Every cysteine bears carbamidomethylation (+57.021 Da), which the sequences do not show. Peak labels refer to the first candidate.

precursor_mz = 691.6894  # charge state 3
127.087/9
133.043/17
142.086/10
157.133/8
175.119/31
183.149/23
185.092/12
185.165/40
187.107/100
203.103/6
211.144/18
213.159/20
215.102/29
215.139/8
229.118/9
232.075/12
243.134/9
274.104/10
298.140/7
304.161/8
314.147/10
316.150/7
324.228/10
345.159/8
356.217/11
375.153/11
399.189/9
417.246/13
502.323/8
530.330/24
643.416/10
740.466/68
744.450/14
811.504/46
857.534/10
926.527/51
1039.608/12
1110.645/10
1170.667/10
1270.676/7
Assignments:
187.107	a2
740.466	y6
926.527	y8
811.504	y7
175.119	y1
215.102	b2
530.330	y4
183.149	internal PI-CO
211.144	internal PI
133.043	imm. C(cam)
417.246	y3
232.075	internal CA
185.092	internal TT-H2O
1039.608	y9
375.153	internal TTGD
356.217	internal ILE
643.416	y5
1110.645	y10
274.104	internal TGD
324.228	internal PII
229.118	internal ID
399.189	b4-H2O
243.134	internal LE
345.159	internal LCA
304.161	y2
215.139	internal TL
316.150	b3
1270.676	y11
298.140	b3-H2O
203.103	internal TT
Assignment: DVTTGDTLCAIDAPIILER
How sure: high, 99%
Calculated monoisotopic mass: 2072.0460 Da
Precursor error: +0.2 ppm
Matched intensity: 81%
Bonds covered: 13 of 18
Protein: Elongation factor G (fusA, B4EYV7)
Organism: Proteus mirabilis
Residues whose order the peaks leave open: D1-V2, T4-L8

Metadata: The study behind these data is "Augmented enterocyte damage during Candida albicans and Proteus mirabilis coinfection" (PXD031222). The study covers Candida albicans and Proteus mirabilis HI4320. Enzymatic digestion was performed using trypsin. Run on Q Exactive HF.